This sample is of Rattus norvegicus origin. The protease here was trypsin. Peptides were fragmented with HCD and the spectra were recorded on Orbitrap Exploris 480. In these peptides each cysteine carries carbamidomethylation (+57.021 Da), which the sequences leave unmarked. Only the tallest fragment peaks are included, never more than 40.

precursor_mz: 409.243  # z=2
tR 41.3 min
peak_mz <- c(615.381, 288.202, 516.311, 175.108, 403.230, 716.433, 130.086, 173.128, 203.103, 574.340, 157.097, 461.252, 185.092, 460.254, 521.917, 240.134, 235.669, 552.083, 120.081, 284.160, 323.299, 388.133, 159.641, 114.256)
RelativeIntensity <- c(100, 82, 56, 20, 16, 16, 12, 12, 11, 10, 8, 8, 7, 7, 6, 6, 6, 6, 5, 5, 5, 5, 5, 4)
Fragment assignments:
288.202	y2
403.230	y3
516.311	y4
615.381	y5
716.433	y6
203.103	b2
185.092	b2-H2O
284.160	b3-H2O
175.108	a2
Shortlist:
- TTVLDLR (confidence 99%)
Molecular formula: C35H64N10O12; Monoisotopic mass: 816.4705 Da; Intensity explained: 75%; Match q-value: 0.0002; Protein: AMSH-like protease (Stambpl1, M0RA63); Protein positions: 443-449; Organism: Rattus norvegicus; Order not fixed by the main ion series: L6-R7